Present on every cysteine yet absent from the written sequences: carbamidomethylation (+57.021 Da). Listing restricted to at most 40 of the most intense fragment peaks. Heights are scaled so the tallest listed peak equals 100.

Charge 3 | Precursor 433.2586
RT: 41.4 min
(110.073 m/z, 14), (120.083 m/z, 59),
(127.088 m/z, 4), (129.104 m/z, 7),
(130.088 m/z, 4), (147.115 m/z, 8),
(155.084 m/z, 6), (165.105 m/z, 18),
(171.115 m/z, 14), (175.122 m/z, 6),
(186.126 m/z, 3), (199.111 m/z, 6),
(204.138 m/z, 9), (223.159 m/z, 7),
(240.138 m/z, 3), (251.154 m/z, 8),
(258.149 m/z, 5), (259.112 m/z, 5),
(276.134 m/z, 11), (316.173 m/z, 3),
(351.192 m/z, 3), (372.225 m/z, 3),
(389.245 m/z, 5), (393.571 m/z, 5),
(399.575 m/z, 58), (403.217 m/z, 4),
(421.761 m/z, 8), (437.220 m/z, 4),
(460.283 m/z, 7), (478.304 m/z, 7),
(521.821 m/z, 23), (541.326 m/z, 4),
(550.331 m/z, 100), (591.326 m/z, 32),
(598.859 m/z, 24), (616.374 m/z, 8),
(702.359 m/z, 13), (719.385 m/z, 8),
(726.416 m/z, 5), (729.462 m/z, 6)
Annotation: 171.115 a2, 175.122 y1, 199.111 b2, 240.138 internal GSI-18, 258.149 internal GSI, 372.225 y6^2+, 399.575 y11^3+, 403.217 y3, 421.761 y7^2+, 478.304 y8^2+, 521.821 y9^2+, 541.326 y10-18^2+, 550.331 y10^2+, 598.859 y11^2+, 726.416 y6-17
ID: TPGSIVAIRPMR [0.99]
Formula: C56H100N18O15S
Mass error: +15.7 ppm
Intensity explained: 51%
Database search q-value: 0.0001

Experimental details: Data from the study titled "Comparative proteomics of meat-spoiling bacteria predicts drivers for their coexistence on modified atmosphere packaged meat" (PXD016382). Recorded for this sample: material: bacterial cells; medium: meat simulation medium; time: exponential growth phase. The digesting enzyme was trypsin. Instrument: Q Exactive HF-X (fragmentation by HCD).